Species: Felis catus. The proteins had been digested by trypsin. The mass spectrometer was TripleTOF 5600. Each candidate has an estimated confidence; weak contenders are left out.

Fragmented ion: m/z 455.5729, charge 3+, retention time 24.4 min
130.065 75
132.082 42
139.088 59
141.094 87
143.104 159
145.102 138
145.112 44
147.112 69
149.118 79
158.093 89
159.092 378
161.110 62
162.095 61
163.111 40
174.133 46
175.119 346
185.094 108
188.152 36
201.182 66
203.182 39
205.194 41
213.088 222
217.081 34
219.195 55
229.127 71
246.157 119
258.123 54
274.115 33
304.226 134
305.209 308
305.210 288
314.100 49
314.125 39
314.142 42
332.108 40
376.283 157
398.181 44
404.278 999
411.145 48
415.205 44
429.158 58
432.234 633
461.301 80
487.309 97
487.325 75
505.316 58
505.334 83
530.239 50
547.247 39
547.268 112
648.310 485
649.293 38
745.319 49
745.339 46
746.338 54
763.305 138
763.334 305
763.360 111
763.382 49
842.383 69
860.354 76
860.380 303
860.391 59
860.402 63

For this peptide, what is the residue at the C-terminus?
The residue is arginine (R).

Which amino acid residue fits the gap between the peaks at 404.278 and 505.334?
The residue matching the gap of 101.056 is threonine (T), residue mass 101.048.

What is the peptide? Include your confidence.
(itraq8)-VTPDTDWAR
Chance of being right: 99%

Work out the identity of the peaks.
ion	m/z
y1	175.12
y2	246.16
y3	432.23
y4	547.27
y5	648.31
y6	763.33
y7	860.39
b1	404.28
b2	505.33
y1-NH3	158.09
y2-NH3	229.13
y3-NH3	415.21
y4-NH3	530.24
y6-H2O	745.32
y7-H2O	842.38
b2-H2O	487.33
a1	376.28
internal PD-CO	185.09
internal PD	213.09
internal DT	217.08
internal WA	258.12
internal DTD-H2O	314.10
internal DTD	332.11
internal PDTD	429.16
imm. W	159.09
cleaved tag	305.21

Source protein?
ATP-citrate synthase (ACLY, A0ABI8A244), residues 48 to 56.